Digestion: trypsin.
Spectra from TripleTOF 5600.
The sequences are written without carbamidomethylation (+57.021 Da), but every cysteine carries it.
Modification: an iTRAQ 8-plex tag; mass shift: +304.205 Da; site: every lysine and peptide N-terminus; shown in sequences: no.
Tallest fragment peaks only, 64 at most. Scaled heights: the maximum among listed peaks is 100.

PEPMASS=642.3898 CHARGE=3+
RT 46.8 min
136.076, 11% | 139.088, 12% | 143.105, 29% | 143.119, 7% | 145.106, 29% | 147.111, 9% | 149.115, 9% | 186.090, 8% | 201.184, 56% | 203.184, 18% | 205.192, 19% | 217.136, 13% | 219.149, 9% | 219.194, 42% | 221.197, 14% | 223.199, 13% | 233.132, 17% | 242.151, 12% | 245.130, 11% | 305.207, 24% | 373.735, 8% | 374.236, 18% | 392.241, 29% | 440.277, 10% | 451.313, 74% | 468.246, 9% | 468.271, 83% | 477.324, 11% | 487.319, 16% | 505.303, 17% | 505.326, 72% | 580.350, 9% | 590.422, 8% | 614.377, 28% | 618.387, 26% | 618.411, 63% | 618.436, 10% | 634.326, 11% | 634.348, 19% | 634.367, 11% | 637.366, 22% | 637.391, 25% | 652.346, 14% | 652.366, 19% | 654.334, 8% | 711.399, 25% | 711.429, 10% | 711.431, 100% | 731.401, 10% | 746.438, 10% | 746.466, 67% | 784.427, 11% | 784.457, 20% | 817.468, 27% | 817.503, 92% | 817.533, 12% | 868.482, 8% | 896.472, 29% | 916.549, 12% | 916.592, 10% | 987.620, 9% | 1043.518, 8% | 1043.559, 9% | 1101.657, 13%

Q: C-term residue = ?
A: Lysine, written K.

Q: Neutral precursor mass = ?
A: 1924.148 Da [(m/z − 1.00728) × 3].

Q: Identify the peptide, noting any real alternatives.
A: SLLQAVANLPYK
Estimated probability: 0.99
Other contenders: none found

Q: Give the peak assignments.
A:
136.076	Y immonium
242.151	internal-LQ
392.241	b1+
451.313	y1+
487.319	b2-H2O+
505.303	y6++
505.326	b2+
590.422	a3+
614.377	y2+
618.411	b3+
711.431	y3+
746.466	b4+
817.503	b5+
916.592	b6+
987.620	b7+
1101.657	b8+

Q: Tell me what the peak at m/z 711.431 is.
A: That's y3+ at m/z 711.431, in other words the last 3 residues (PYK), charge 1+.

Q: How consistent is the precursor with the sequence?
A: Calc. m/z 642.3942, error -6.8 ppm.